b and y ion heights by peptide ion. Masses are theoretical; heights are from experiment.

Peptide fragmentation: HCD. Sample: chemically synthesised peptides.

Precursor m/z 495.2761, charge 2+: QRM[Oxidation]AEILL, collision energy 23
132.102|16 y1,
245.186|30 y2,
316.645|8 b5(2+),
373.187|36 b6(2+),
429.729|28 b7(2+),
632.282|24 b5,
745.366|100 b6,
858.450|29 b7

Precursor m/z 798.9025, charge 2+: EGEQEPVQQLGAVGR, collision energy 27
175.119|2 y1,
187.071|3 b2,
232.140|14 y2,
316.114|4 b3,
331.209|7 y3,
402.246|4 y4,
444.173|5 b4,
459.267|16 y5,
512.799|15 y10(2+),
572.352|11 y6,
573.215|13 b5,
577.320|1 y11(2+),
641.349|2 y12(2+),
700.410|11 y7,
769.336|3 b7,
828.469|15 y8,
897.395|2 b8,
927.537|4 y9,
1024.590|100 y10,
1138.537|2 b10,
1153.632|16 y11,
1281.691|2 y12,
1365.664|2 b13

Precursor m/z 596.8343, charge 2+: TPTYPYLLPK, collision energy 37
147.113|19 y1,
199.108|41 b2,
244.166|100 y2,
300.155|11 b3,
357.250|17 y3,
365.729|9 y6(2+),
447.260|2 y7(2+),
463.219|4 b4,
470.334|6 y4,
546.310|3 y9(2+),
633.397|4 y5,
730.450|29 y6,
836.419|1 b7,
893.513|8 y7,
994.561|7 y8

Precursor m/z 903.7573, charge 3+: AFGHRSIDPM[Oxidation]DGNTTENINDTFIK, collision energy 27
147.113|9 y1,
260.197|11 y2,
407.265|7 y3,
413.193|6 b4,
442.722|17 b8(2+),
491.249|7 b9(2+),
508.313|15 y4,
564.766|7 b10(2+),
569.294|6 b5,
622.280|15 b11(2+),
650.791|15 b12(2+),
707.812|19 b13(2+),
737.383|22 y6,
758.336|11 b14(2+),
769.410|15 b7,
850.467|6 y7,
864.891|6 y15(2+),
873.381|6 b16(2+),
884.437|100 b8,
913.417|22 y16(2+),
930.402|7 b17(2+),
964.510|19 y8,
1093.552|22 y9,
1101.479|6 b20(2+),
1128.526|6 b10,
1194.600|28 y10,
1295.648|11 y11,
1466.712|11 y13

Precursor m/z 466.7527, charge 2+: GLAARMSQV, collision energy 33
118.086|11 y1,
171.113|37 b2,
242.150|9 b3,
246.145|2 y2,
333.177|1 y3,
469.288|8 b5,
600.329|4 b6,
620.318|8 y5,
687.361|12 b7,
691.356|28 y6,
762.393|100 y7,
815.419|16 b8

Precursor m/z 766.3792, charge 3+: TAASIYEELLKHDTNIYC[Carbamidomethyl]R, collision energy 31
173.092|100 b2,
175.119|18 y1,
244.129|31 b3,
331.161|15 b4,
335.150|5 y2,
444.245|3 b5,
498.213|13 y3,
539.740|15 y8(2+),
603.788|12 y9(2+),
611.297|5 y4,
660.330|14 y10(2+),
716.872|13 y11(2+),
725.340|11 y5,
736.375|7 b13(2+),
781.393|21 y12(2+),
826.388|25 y6,
845.914|24 y13(2+),
900.462|3 b16(2+),
927.446|77 y14(2+),
941.415|31 y7,
978.478|4 b9,
983.988|22 y15(2+),
1027.504|37 y16(2+),
1063.023|45 y17(2+),
1078.474|55 y8,
1098.541|8 y18(2+),
1206.568|26 y9,
1319.652|12 y10,
1432.737|4 y11